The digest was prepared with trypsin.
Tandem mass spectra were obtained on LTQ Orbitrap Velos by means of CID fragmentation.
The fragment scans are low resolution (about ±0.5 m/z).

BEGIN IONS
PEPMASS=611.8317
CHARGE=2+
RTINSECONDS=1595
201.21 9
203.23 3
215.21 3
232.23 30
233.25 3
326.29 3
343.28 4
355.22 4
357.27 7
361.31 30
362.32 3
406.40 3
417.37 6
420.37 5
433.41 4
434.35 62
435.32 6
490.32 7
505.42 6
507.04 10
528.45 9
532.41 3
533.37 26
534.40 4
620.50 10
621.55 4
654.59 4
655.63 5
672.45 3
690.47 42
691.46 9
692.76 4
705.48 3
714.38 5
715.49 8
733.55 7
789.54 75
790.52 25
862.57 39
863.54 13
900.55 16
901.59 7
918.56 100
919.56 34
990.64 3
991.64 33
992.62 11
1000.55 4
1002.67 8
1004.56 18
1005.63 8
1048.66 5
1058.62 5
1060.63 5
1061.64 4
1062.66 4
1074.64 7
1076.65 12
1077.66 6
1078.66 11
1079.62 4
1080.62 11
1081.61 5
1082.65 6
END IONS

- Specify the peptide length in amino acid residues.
  Its length is 8 residues.

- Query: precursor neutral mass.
  Neutral mass = 2 × (m/z − 1.00728) = 1221.649 Da.

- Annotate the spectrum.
  y7 = 789.54, b1 = 434.35, y6 = 690.47, b5 = 862.57, b6 = 991.64, y2 = 232.23, y3 = 361.31, b2 = 533.37, y7 isotope = 790.52, b5 isotope = 863.54, b6 isotope = 992.62, b3 = 620.50, y6 isotope = 691.46, b4-H2O = 715.49, y4 = 490.32, b4 = 733.55, b1 isotope = 435.32, a2 = 505.42, b7 = 1048.66, y3-H2O = 343.28, b2 isotope = 534.40, b3 isotope = 621.55, y6-H2O = 672.45, a1 = 406.40, y3 isotope = 362.32, y2-NH3 = 215.21

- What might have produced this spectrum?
  [iTRAQ8plex]-EVSLEEGR
Estimated confidence: 99%

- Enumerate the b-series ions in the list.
  b1, b2, b3, b4, b5, b6 and b7.

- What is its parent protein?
  GTP-binding protein REM 2 (Rem2, Q9WTY2, Rattus norvegicus), residues 239 to 246.